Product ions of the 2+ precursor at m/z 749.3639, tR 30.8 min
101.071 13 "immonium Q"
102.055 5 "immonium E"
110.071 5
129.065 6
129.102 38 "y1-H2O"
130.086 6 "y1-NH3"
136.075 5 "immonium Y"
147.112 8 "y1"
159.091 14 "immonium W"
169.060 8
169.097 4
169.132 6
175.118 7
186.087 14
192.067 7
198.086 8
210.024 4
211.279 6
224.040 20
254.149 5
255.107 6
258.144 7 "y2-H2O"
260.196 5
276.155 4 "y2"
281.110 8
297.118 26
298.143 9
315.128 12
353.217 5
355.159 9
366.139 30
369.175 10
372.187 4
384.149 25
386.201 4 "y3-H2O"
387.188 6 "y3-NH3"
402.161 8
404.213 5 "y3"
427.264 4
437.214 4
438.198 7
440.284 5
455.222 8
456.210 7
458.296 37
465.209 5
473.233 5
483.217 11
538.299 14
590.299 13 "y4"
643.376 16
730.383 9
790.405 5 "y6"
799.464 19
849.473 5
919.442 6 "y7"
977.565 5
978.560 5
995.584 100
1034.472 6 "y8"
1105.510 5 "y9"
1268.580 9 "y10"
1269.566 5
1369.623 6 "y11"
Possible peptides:
#1 KTYADESLWQEK	near certain, 99%
Formula: C67H100N16O23 | Error: -1.0 ppm | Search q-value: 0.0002 | Measured neutral mass: 1496.713 Da | Stretches of unproven order: S7-L8
Probably co-isolated: EGQSVPVGVGQPTLK, 2+, precursor 748.41. Ions: y2 260.196, b3 315.128, b4 402.161, y4 458.296, y6 643.376, y8 799.464, y10 995.584

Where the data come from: Proteins were cut into peptides with trypsin. Data acquired on Q Exactive HF.